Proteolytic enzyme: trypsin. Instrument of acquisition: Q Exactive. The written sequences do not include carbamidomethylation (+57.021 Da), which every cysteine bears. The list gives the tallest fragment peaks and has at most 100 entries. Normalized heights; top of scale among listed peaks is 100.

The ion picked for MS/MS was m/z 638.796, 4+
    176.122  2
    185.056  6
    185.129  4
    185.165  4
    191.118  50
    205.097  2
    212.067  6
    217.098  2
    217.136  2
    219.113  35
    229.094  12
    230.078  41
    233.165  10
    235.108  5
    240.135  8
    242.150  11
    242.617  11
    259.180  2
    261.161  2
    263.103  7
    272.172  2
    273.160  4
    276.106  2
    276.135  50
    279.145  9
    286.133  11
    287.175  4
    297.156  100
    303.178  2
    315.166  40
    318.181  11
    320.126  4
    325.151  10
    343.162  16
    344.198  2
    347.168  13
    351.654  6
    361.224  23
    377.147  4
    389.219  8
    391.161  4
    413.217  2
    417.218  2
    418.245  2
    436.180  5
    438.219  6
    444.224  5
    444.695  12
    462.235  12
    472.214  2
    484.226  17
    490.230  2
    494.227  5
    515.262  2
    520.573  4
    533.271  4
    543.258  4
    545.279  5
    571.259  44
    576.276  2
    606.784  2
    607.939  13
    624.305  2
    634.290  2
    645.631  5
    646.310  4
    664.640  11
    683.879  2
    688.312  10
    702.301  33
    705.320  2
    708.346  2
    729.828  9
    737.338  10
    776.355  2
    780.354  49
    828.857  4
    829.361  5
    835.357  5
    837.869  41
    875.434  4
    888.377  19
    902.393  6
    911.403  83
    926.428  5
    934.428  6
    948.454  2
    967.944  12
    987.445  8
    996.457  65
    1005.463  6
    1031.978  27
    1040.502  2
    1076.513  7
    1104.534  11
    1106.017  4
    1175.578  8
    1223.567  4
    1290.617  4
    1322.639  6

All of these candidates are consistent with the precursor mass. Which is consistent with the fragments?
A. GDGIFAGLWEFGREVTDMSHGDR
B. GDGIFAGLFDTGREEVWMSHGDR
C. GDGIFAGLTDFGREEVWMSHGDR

Choose B, GDGIFAGLFDTGREEVWMSHGDR. Series b and y, matched ions: 19 for A, 27 for B and 24 for C.

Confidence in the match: confident, 99%
Annotated peaks: 191.118 (int(FA-CO)); 212.067 (b3-H2O); 219.113 (int(FA)); 230.078 (b3); 233.165 (int(IF-CO)); 235.108 (int(FD-CO)); 242.150 (int(AGL)); 242.617 (y4²⁺); 261.161 (int(IF)); 263.103 (int(FD)); 276.135 (int(FAG)); 286.133 (y5²⁺); 315.166 (a4); 318.181 (int(GIF)); 325.151 (b4-H2O); 343.162 (b4); 347.168 (y3); 351.654 (y6²⁺); 389.219 (int(GIFA)); 436.180 (y7-NH3²⁺); 444.695 (y7²⁺); 462.235 (a5); 472.214 (int(GREE)); 484.226 (y4); 490.230 (b5); 494.227 (y8²⁺); 520.573 (y13³⁺); 543.258 (b6-H2O); 571.259 (y5); 607.939 (y15³⁺); 634.290 (precursor-H2O⁴⁺); 645.631 (y16³⁺); 664.640 (y17³⁺); 688.312 (y18³⁺); 702.301 (y6); 729.828 (y12²⁺); 737.338 (y19³⁺); 780.354 (y13²⁺); 828.857 (y14-H2O²⁺); 829.361 (y14-NH3²⁺); 837.869 (y14²⁺); 888.377 (y7); 902.393 (y15-H2O²⁺); 911.403 (y15²⁺); 967.944 (y16²⁺); 987.445 (y8); 996.457 (y17²⁺); 1031.978 (y18²⁺); 1076.513 (b11-H2O); 1290.617 (b13-NH3)